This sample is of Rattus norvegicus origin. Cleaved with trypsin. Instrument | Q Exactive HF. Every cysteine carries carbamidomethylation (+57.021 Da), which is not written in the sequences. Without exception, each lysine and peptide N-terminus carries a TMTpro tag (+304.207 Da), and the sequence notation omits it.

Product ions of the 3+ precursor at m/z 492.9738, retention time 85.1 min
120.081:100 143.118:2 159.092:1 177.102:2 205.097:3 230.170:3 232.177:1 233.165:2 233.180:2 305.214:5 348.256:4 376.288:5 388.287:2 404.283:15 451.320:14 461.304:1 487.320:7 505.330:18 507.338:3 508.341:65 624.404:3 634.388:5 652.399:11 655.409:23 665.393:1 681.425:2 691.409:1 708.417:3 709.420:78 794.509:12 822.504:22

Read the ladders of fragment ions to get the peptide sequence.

The precursor sits at m/z 492.9738 with charge 3+, so the neutral mass is 1475.900 Da.

Reading from the C-terminal end, the y series starts at water plus a proton (19.018):
y1 451.320: +432.302 = K(+304.21)
y2 508.341: +57.021 = G
y3 655.409: +147.068 = F
Interval from the last y ion to the full peptide (MH+): 821.50 = an unassigned stretch

Take a proton (1.007) as the start and read the b series from the N-terminus:
b1 404.283: +403.276 = V with the terminal +304.21
b2 505.330: +101.047 = T
b3 652.399: +147.069 = F
b4 709.420: +57.021 = G
b5 822.504: +113.084 = L/I
What is left from the last b ion to MH+ less water: 636.39 = an unassigned stretch

Sequence matched: VTFGLFGK (theoretical mass 1475.900 Da). These steps cannot tell L from I.

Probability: 99%
Explained peaks: 120.081 immonium F | 177.102 internal-FG-CO | 205.097 internal-FG | 305.214 whole tag | 376.288 a1 | 404.283 b1 | 451.320 y1 | 487.320 b2-H2O | 505.330 b2 | 508.341 y2 | 624.404 a3 | 634.388 b3-H2O | 652.399 b3 | 655.409 y3 | 681.425 a4 | 691.409 b4-H2O | 709.420 b4 | 794.509 a5 | 822.504 b5